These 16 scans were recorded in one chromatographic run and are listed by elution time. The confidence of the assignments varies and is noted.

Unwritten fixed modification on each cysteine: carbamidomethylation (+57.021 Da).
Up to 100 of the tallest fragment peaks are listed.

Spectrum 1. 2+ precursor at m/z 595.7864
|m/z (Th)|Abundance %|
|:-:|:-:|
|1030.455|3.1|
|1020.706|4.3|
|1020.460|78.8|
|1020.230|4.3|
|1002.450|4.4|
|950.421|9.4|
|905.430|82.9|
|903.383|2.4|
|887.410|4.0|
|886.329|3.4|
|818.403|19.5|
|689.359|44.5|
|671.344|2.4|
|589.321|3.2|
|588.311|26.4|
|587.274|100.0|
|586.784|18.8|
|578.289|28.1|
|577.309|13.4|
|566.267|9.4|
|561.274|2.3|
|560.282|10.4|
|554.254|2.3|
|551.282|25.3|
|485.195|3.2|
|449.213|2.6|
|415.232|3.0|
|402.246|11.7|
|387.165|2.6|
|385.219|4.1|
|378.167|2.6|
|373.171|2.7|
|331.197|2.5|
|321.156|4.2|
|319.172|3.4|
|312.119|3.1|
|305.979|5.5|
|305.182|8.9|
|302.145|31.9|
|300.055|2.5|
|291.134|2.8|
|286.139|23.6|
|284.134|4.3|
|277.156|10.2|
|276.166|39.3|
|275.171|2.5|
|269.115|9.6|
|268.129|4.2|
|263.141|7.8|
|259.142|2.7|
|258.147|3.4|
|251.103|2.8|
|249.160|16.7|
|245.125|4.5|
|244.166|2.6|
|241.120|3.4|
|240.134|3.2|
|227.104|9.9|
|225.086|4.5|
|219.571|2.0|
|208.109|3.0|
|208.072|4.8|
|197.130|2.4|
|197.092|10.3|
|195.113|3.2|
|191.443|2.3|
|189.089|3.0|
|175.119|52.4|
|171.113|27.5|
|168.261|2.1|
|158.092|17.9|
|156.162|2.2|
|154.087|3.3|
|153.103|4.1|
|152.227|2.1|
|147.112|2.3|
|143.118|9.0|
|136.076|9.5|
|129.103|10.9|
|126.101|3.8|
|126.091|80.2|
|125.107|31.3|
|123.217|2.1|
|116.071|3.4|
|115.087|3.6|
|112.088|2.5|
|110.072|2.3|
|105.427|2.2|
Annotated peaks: 175.119 -> y1+ +R, 402.246 -> y3+ +NI, 588.311 -> y5+ +GE, 689.359 -> y6+ +T, 818.403 -> y7+ +E, 905.430 -> y8+ +S, 1020.460 -> y9+ +D, 171.113 -> b1+ +[+42.0106]-K, 286.139 -> b2+ +D, 373.171 -> b3+ +S, 158.092 -> y1-NH3+, 385.219 -> y3-NH3+, 671.344 -> y6-H2O+, 1002.450 -> y9-H2O+, 268.129 -> b2-H2O+, 269.115 -> b2-NH3+, 143.118 -> a1+, 258.147 -> a2+, 586.784 -> precursor-H2O++, 587.274 -> precursor-NH3++, 112.088 -> immonium R-NH3
Potential peptides:
1. [+42.0106]-KDSETGENIR (90%)
Monoisotopic mass: 1189.5575 Da
Organism: Homo sapiens

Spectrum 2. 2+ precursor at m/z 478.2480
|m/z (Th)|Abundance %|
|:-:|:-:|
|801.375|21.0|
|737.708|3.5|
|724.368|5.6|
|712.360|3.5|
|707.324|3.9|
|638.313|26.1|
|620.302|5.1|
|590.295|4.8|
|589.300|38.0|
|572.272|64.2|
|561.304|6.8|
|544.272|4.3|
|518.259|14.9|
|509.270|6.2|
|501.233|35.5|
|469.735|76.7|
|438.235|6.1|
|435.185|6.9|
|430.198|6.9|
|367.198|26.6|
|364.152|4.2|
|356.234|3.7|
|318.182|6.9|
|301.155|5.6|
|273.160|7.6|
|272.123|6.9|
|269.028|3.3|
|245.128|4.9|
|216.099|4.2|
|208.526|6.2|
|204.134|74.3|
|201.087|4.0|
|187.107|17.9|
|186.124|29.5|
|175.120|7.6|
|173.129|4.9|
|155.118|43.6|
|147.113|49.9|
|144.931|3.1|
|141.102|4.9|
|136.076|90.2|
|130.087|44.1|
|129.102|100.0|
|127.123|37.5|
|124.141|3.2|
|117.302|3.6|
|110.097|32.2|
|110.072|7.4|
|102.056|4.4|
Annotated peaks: 147.113 -> y1+ +K, 204.134 -> y2+ +G, 367.198 -> y3+ +Y, 438.235 -> y4+ +A, 509.270 -> y5+ +A, 638.313 -> y6+ +E, 801.375 -> y7+ +Y, 155.118 -> b1+ +[+26.0157]-K, 318.182 -> b2+ +Y, 518.259 -> b4+ +EA, 589.300 -> b5+ +A, 129.102 -> y1-H2O+, 130.087 -> y1-NH3+, 186.124 -> y2-H2O+, 187.107 -> y2-NH3+, 620.302 -> y6-H2O+, 301.155 -> b2-NH3+, 430.198 -> b3-NH3+, 501.233 -> b4-NH3+, 572.272 -> b5-NH3+, 127.123 -> a1+, 561.304 -> a5+, 469.735 -> precursor-NH3++, 201.087 -> EA internal, 272.123 -> EAA internal, 364.152 -> YEA internal, 435.185 -> YEAA internal, 102.056 -> immonium E, 136.076 -> immonium Y
Potential peptides:
1. [+26.0157]-KYEAAYGK (90%)
Monoisotopic mass: 954.4811 Da
Organism: Homo sapiens

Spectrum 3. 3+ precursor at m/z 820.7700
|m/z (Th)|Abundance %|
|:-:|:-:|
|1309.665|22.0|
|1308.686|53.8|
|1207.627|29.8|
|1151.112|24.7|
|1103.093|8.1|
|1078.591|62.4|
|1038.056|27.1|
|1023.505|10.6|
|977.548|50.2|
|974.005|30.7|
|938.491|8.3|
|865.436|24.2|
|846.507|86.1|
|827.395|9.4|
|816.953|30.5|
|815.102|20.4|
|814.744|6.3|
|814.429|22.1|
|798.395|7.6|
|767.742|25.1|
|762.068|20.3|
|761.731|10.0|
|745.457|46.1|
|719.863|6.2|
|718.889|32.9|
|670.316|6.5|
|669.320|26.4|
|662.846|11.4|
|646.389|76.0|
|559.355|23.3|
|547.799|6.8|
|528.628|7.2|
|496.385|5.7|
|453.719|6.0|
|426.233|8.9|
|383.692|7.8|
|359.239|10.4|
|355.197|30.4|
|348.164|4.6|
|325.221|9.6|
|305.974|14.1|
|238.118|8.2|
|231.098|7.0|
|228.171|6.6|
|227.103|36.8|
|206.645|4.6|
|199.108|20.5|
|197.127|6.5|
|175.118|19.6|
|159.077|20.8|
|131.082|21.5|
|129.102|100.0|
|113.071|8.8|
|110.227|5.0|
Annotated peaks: 175.118 -> y1+ +R, 359.239 -> y3+ +AI, 559.355 -> y5+ +SL, 646.389 -> y6+ +S, 745.457 -> y7+ +V, 846.507 -> y8+ +T, 977.548 -> y9+ +M, 1078.591 -> y10+ +T, 1207.627 -> y11+ +E, 1308.686 -> y12+ +T, 718.889 -> y13++ +K, 816.953 -> y15++ +PV, 938.491 -> y17++ +NE, 974.005 -> y18++ +A, 1038.056 -> y19++ +K, 1151.112 -> y21++ +PE, 767.742 -> y21+++, 159.077 -> b2+ +GT, 827.395 -> b8+, 1023.505 -> b10+ +PV, 238.118 -> b3-H2O+, 453.719 -> b9-H2O++, 798.395 -> b15-H2O++, 131.082 -> a2+, 814.429 -> precursor-H2O+++, 814.744 -> precursor-NH3+++, 197.127 -> PV internal, 199.108 -> TP internal, 227.103 -> PE internal, 228.171 -> VK internal, 231.098 -> TE internal, 325.221 -> PVK internal, 355.197 -> PEK internal, 426.233 -> PEKA internal, 669.320 -> PEKANE internal
Potential peptides:
1. GTPEKANEPVKTETMTVSSLAIR isolated at M+1 (99%)
Monoisotopic mass: 2458.2737 Da
Organism: Homo sapiens

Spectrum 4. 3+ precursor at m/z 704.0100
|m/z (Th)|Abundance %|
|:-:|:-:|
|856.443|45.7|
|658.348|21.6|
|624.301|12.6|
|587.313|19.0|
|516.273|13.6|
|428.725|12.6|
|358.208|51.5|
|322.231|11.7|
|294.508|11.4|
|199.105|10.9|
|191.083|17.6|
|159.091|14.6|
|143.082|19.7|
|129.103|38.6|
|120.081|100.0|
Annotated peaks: 358.208 -> y3+ +PNK, 516.273 -> y5+ +GT, 587.313 -> y6+ +A, 658.348 -> y7+ +A, 856.443 -> y9+ +PT, 428.725 -> y9++, 129.103 -> y1-H2O+, 191.083 -> a2+, 143.082 -> AA internal, 199.105 -> PT internal, 120.081 -> immonium F, 159.091 -> immonium W
Potential peptides:
1. SMWEKGNVFSSPTAAGTPNK isolated at M+1 (85%)
2. something unlisted (15%)
Monoisotopic mass: 2107.9997 Da
Organism: Homo sapiens

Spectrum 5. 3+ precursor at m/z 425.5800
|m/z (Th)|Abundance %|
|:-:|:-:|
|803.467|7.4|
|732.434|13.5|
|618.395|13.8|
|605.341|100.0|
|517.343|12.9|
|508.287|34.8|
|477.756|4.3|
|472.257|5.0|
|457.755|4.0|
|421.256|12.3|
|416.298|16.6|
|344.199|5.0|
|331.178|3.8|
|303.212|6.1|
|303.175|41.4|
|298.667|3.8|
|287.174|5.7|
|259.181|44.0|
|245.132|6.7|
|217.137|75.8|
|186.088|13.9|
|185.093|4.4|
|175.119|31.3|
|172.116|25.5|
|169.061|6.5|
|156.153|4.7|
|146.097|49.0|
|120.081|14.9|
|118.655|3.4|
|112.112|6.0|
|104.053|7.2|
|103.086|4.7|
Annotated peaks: 175.119 -> y1+ +R, 303.212 -> y2+ +K, 416.298 -> y3+ +L, 517.343 -> y4+ +T, 259.181 -> y4++, 618.395 -> y5+ +T, 732.434 -> y6+ +N, 803.467 -> y7+ +A, 287.174 -> b2+ +[+26.0157]-IF, 344.199 -> b3+ +G, 472.257 -> b4+ +Q, 457.755 -> y8-NH3++, 112.112 -> a1+, 120.081 -> immonium F
Potential peptides:
1. [+26.0157]-IFGQANTTLKR (90%)
Monoisotopic mass: 1273.7143 Da
Organism: Homo sapiens

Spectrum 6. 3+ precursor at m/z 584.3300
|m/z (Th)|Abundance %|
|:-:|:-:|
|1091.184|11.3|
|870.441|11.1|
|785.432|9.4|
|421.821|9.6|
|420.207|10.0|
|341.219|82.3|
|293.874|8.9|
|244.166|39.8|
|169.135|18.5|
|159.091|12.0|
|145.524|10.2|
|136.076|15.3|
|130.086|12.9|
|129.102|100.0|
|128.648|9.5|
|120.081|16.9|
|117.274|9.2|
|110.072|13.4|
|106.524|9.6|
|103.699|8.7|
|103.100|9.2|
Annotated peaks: 244.166 -> y2+ +PK, 341.219 -> y3+ +P, 129.102 -> y1-H2O+, 130.086 -> y1-NH3+, 136.076 -> immonium Y, 159.091 -> immonium W
Potential peptides:
1. KLDYGKWELYIPPK isolated at M+1 (60%)
2. something unlisted (40%)

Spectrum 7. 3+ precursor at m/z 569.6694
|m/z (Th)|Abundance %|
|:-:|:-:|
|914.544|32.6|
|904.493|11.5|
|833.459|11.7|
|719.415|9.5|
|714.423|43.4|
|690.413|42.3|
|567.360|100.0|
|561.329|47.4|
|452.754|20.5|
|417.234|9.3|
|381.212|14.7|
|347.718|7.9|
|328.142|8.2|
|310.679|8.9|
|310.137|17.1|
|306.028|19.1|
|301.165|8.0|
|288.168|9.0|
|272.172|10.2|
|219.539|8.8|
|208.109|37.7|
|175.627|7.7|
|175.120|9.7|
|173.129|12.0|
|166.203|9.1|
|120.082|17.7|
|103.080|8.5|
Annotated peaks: 175.120 -> y1+ +R, 690.413 -> y6+, 310.679 -> b5++, 719.415 -> b6+ +V, 833.459 -> b7+ +N, 417.234 -> b7++, 904.493 -> b8+ +A, 452.754 -> b8++
Potential peptides:
1. [+42.0106]-LRNPPVNAISTTLLR (25%)
2. something unlisted (75%)

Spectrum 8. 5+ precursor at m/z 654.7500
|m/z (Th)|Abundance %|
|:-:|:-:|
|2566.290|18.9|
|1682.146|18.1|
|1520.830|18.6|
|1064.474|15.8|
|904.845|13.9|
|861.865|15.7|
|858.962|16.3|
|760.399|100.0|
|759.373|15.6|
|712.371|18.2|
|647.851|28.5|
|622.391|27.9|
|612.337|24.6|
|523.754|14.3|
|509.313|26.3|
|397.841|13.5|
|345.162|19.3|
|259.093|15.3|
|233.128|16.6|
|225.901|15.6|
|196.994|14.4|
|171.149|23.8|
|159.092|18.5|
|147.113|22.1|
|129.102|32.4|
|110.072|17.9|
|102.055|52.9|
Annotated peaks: 147.113 -> y1+ +K, 509.313 -> y4+ +FSK, 622.391 -> y5+ +L, 612.337 -> y11++, 647.851 -> y12++ +A, 712.371 -> y13++ +E, 760.399 -> b13++, 129.102 -> y1-H2O+, 2566.290 -> y23-NH3+, 171.149 -> a2+, 259.093 -> EE internal, 102.055 -> immonium E, 110.072 -> immonium H, 159.092 -> immonium W
Potential peptides:
1. VVEKDNDVLLHWAPVEEAGDSTQILFSKK isolated at M+2 (90%)
Monoisotopic mass: 3266.6823 Da
Organism: Homo sapiens

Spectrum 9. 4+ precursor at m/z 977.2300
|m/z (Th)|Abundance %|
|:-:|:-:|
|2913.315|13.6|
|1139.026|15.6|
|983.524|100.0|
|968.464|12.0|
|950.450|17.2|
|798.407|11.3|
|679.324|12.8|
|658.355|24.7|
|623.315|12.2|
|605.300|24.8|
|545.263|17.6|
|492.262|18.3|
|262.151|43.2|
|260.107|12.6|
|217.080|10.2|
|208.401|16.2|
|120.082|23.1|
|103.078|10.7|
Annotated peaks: 262.151 -> y2+ +SR, 545.263 -> y5+ +PAD, 658.355 -> y6+ +L, 983.524 -> y9+ +PLD, 492.262 -> y9++, 798.407 -> y15++, 623.315 -> b6+, 950.450 -> b9+ +PTE, 605.300 -> b6-H2O+, 260.107 -> MQ internal, 120.082 -> immonium F
Potential peptides:
1. N[+0.9840]GLHTVPTEMQFLASTEAKDHPGETEVPLDLPADSR isolated at M+2 (60%)
2. something unlisted (40%)

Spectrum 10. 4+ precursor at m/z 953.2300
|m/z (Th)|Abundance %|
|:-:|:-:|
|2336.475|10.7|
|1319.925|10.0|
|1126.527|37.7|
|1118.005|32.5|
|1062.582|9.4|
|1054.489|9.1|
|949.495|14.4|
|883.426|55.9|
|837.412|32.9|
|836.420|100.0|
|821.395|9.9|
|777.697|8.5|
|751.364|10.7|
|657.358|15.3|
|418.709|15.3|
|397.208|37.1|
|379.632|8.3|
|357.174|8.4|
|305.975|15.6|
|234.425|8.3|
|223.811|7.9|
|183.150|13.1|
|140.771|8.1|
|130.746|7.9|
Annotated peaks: 836.420 -> y8+, 418.709 -> y8++, 949.495 -> y9+ +L, 1062.582 -> y10+ +I, 357.174 -> b3+ +QDL, 1126.527 -> b20++, 751.364 -> b20+++, 821.395 -> b22+++ +PI, 883.426 -> b24+++ +AD, 1118.005 -> b20-NH3++, 397.208 -> PIAD internal
Potential peptides:
1. QDLPKDCFIIYQGHHGDVGAPIADVILPGAAYTEK isolated at M+1 (60%)
2. something unlisted (40%)

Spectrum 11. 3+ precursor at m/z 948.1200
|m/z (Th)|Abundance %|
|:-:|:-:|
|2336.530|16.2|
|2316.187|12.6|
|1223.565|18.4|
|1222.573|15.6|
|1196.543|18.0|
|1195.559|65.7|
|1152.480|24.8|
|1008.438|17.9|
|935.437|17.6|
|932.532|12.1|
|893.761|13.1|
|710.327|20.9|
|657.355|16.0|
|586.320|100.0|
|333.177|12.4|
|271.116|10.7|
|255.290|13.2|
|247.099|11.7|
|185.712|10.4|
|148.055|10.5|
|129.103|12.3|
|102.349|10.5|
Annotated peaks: 333.177 -> y3+ +ADK, 586.320 -> y6+ +PGV, 935.437 -> y9+ +FSD, 1152.480 -> y11+ +GC, 710.327 -> b5+, 1008.438 -> b8+ +PSN, 1222.573 -> b10+ +LT, 1196.543 -> b21-H2O++
Potential peptides:
1. NREFYPSNLTPLWAGCFSDPGVADK isolated at M+1 (90%)
Monoisotopic mass: 2840.3228 Da
Organism: Homo sapiens

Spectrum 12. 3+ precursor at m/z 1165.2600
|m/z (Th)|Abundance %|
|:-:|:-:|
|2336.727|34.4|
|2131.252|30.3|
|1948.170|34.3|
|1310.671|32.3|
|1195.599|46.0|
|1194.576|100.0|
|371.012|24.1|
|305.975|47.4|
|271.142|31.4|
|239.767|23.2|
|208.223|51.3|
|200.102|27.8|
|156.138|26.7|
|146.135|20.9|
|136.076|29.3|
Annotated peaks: 1194.576 -> y10+, 200.102 -> b2+ +QA, 271.142 -> b3+ +A, 136.076 -> immonium Y
Potential peptides:
1. QAAYQAGLASPENSEQLIIALEPEAASIYCRK isolated at M+2 (55%)
2. something unlisted (45%)

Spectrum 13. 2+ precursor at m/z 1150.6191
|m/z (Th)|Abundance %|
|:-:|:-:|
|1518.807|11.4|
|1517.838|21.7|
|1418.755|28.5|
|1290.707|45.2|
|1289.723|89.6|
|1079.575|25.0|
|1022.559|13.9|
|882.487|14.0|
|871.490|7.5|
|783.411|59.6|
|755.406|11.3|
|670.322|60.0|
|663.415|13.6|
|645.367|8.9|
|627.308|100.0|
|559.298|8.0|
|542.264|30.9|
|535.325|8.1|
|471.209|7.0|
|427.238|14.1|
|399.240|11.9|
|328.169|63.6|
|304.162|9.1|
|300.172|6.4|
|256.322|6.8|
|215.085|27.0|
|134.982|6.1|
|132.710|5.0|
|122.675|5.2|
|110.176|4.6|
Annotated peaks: 304.162 -> y2+ +ER, 627.308 -> y5+ +PPE, 755.406 -> y6+ +K, 1022.559 -> y9+ +PGL, 1079.575 -> y10+ +G, 1289.723 -> y12+ +PL, 645.367 -> y12++, 1418.755 -> y13+ +E, 1517.838 -> y14+ +V, 215.085 -> b2+ +[+26.0157]-MG, 328.169 -> b3+ +L, 427.238 -> b4+ +V, 542.264 -> b5+ +D, 670.322 -> b6+ +Q, 783.411 -> b7+ +L, 882.487 -> b8+ +V, 871.490 -> y16-NH3++, 300.172 -> a3+, 399.240 -> a4+, 535.325 -> PLGPGL internal
Potential peptides:
1. [+26.0157]-MGLVDQLVEPLGPGLKPPEER (90%)
Monoisotopic mass: 2299.2246 Da
Organism: Homo sapiens

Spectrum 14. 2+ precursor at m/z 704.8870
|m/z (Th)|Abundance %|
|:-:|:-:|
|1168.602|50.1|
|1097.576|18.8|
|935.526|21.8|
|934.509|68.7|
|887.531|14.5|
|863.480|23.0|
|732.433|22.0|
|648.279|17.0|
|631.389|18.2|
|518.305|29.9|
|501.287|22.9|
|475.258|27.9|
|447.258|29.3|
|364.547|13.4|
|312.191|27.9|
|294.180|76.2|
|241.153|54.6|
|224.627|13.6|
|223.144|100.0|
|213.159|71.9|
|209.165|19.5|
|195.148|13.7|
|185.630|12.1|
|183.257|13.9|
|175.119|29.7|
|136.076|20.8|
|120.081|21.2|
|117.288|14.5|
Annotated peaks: 175.119 -> y1+ +R, 518.305 -> y4+ +PFV, 631.389 -> y5+ +I, 732.433 -> y6+ +T, 863.480 -> y7+ +M, 934.509 -> y8+ +A, 1097.576 -> y9+ +Y, 1168.602 -> y10+ +A, 241.153 -> b2+ +[+26.0157]-LT, 312.191 -> b3+ +A, 475.258 -> b4+ +Y, 501.287 -> y4-NH3+, 223.144 -> b2-H2O+, 294.180 -> b3-H2O+, 213.159 -> a2+, 447.258 -> a4+, 120.081 -> immonium F, 136.076 -> immonium Y
Potential peptides:
1. [+26.0157]-LTAYAMTIPFVR (85%)
2. something unlisted (15%)
Monoisotopic mass: 1407.7584 Da
Organism: Homo sapiens

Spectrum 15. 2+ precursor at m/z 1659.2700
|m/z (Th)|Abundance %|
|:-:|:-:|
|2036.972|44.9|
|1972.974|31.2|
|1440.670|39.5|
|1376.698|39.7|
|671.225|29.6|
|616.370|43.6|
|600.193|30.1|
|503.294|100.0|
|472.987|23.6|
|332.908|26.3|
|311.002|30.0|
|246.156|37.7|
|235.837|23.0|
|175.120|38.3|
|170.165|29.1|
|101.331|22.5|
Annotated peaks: 175.120 -> y1+ +R, 246.156 -> y2+ +A, 503.294 -> y5+ +SAV, 616.370 -> y6+ +L, 2036.972 -> y18+, 1376.698 -> y12-CH4SO+, 1972.974 -> y18-CH4SO+
Potential peptides:
1. LSGGDDDAAGQFFPEAAQ[+0.9840]VAYQM[+15.9949]WELSAVAR (25%)
2. LSGGDDDAAGQFFPEAAQVAYQ[+0.9840]M[+15.9949]WELSAVAR (25%)
3. LSGGDDDAAGQFFPEAAQVAYQM[+15.9949]WELSAVAR isolated at M+1 (10%)
4. something unlisted (40%)
Either deamidation, or the instrument picked a heavier isotope.

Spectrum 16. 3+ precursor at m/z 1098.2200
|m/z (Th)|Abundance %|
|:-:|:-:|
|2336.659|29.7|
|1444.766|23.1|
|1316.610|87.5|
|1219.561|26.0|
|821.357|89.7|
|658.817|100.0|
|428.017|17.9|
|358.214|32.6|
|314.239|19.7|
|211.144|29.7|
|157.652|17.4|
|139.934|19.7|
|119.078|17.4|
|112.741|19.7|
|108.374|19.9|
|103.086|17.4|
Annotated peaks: 821.357 -> y6+, 1219.561 -> y10+, 1316.610 -> y11+ +P, 658.817 -> y11++, 1444.766 -> y24-NH3++, 211.144 -> LP internal, 358.214 -> PLF internal
Potential peptides:
1. AEDASKFELCQLLPLFLPPTTVPPECYR isolated at M+1 (55%)
2. something unlisted (45%)

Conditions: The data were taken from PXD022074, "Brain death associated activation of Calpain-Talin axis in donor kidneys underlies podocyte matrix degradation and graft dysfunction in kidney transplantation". The sample was taken from Homo sapiens. Experimental condition: run type: fraction series; material: kidney cortex biopsy, pooled; fraction: gel slice 10. The peptides result from digestion with trypsin. Acquisition was done on Q Exactive HF.